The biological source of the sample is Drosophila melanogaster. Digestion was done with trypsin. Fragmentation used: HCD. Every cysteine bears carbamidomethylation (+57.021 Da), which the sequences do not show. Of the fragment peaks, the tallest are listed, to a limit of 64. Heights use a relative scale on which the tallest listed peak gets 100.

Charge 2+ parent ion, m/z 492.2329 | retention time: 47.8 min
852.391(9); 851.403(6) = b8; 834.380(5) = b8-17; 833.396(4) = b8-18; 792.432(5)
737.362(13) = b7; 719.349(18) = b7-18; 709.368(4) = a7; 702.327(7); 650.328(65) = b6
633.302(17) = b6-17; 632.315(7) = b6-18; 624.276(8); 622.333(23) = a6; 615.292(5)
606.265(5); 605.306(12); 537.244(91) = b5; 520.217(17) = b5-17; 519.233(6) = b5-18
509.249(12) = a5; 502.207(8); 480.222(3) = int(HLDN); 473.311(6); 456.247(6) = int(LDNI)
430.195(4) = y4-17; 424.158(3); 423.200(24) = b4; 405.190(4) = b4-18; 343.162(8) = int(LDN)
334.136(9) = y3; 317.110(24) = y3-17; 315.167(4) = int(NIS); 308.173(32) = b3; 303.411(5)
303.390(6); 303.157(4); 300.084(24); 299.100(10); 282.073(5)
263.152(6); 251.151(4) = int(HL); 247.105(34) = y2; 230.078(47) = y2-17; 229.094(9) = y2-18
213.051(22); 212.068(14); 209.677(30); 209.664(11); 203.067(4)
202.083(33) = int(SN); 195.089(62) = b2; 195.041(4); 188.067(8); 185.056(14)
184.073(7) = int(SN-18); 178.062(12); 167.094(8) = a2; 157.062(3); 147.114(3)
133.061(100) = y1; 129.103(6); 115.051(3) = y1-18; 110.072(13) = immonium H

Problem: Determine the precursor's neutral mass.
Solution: Neutral mass = 2 × (m/z − 1.00728) = 982.451 Da.

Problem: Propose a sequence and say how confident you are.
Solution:
* GHLDNISNN, 0.99

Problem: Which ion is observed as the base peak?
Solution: That peak, m/z 133.061, is y1: the last residue (N), charge 1+.

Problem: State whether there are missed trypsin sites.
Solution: No site was missed.